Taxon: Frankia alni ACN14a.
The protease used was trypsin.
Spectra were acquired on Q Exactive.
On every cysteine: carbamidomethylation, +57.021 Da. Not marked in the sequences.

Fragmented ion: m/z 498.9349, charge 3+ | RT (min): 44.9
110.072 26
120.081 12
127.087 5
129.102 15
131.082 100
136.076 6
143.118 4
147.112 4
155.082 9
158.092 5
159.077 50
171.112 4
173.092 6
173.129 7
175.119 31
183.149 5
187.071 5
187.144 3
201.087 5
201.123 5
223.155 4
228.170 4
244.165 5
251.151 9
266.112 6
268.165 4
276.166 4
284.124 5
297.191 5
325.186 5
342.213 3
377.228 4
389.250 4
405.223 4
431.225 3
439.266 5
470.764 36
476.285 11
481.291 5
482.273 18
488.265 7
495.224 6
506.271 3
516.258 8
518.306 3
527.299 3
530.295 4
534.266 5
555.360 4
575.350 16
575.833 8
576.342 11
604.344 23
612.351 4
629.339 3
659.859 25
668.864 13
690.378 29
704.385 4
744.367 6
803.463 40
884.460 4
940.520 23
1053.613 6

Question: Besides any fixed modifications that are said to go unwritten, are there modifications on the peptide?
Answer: No, there is none to report.

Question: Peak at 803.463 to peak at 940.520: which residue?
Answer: Gap: 137.057 | Match: histidine (H) | Residue mass: 137.059

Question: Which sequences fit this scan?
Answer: SAEGPLHLDVSLTR (prob. 0.99)

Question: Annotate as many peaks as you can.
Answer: {"131.082": "a2", "159.077": "b2", "803.463": "y7", "470.764": "y8 2+", "175.119": "y1", "690.378": "y6", "110.072": "H immonium", "659.859": "y12-H2O 2+", "604.344": "y11 2+", "940.520": "y8", "575.350": "y5", "668.864": "y12 2+", "476.285": "y4", "155.082": "int GP", "251.151": "int LH", "575.833": "y10 2+", "173.129": "int SL-CO", "1053.613": "y9", "173.092": "int AE-CO", "266.112": "int EGP-H2O", "158.092": "y1-NH3", "127.087": "int GP-CO", "201.123": "int SL", "187.071": "int EG", "201.087": "int AE", "284.124": "int EGP", "276.166": "y2", "223.155": "int LH-CO", "389.250": "y3", "268.165": "int GPL", "704.385": "y13 2+", "405.223": "int GPLH", "518.306": "y9-H2O 2+"}

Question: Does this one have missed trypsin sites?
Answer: None were missed.

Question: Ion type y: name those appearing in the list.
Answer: y1, y2, y3, y4, y5, y6, y7, y8, y9, y10, y11, y12 and y13.

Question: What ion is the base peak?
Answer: Ion: a2. m/z: 131.082. Corresponds to the first 2 residues (SA), charge 1+, minus CO.

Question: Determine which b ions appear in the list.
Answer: b2.